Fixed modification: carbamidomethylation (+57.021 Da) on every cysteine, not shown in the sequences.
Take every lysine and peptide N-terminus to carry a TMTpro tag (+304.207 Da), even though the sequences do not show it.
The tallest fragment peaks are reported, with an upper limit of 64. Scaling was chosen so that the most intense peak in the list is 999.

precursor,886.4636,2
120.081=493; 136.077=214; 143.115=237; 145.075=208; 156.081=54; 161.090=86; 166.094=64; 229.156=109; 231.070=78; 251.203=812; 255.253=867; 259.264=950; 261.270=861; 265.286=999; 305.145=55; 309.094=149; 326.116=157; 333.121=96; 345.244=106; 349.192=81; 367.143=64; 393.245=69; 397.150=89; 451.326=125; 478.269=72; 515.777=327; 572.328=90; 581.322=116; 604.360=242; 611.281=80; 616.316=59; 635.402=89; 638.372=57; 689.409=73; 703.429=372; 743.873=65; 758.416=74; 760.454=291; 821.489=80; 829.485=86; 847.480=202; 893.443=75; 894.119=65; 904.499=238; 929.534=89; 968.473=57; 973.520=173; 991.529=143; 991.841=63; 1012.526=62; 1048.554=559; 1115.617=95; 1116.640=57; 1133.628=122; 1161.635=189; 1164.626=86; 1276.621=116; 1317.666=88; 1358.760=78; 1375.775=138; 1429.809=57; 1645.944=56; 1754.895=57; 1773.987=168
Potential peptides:
- ALDVGSGSGILTACF [99%]
Error: -1.1 ppm | Observed mass: 1770.913 Da | Order taken from the database: A1-D3, L11-T12, C14-F15
Peaks accounted for:
120.081=493 <immonium F>; 136.077=214 <none>; 143.115=237 <none>; 145.075=208 <none>; 156.081=54 <none>; 161.090=86 <none>; 166.094=64 <none>; 229.156=109 <none>; 231.070=78 <none>; 251.203=812 <none>; 255.253=867 <none>; 259.264=950 <none>; 261.270=861 <none>; 265.286=999 <none>; 305.145=55 <none>; 309.094=149 <none>; 326.116=157 <y2>; 333.121=96 <int TAC>; 345.244=106 <none>; 349.192=81 <none>; 367.143=64 <none>; 393.245=69 <none>; 397.150=89 <y3>; 451.326=125 <none>; 478.269=72 <none>; 515.777=327 <none>; 572.328=90 <none>; 581.322=116 <none>; 604.360=242 <b3>; 611.281=80 <y5>; 616.316=59 <none>; 635.402=89 <none>; 638.372=57 <none>; 689.409=73 <none>; 703.429=372 <b4>; 743.873=65 <none>; 758.416=74 <none>; 760.454=291 <b5>; 821.489=80 <none>; 829.485=86 <none>; 847.480=202 <b6>; 893.443=75 <none>; 894.119=65 <none>; 904.499=238 <b7>; 929.534=89 <none>; 968.473=57 <none>; 973.520=173 <b8-H2O>; 991.529=143 <b8>; 991.841=63 <none>; 1012.526=62 <none>; 1048.554=559 <b9>; 1115.617=95 <none>; 1116.640=57 <none>; 1133.628=122 <none>; 1161.635=189 <b10>; 1164.626=86 <none>; 1276.621=116 <none>; 1317.666=88 <none>; 1358.760=78 <none>; 1375.775=138 <b12>; 1429.809=57 <none>; 1645.944=56 <none>; 1754.895=57 <none>; 1773.987=168 <none>

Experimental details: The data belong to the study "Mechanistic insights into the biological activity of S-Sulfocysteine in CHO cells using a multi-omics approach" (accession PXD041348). Organism: Cricetulus griseus. Sample details: run type: fraction series; strain: CHO-K1 GS; material: cells; extract: tryptic peptides, high pH reversed-phase fraction; fraction: fraction 3. Digest: trypsin. For these measurements the instrument was timsTOF Pro.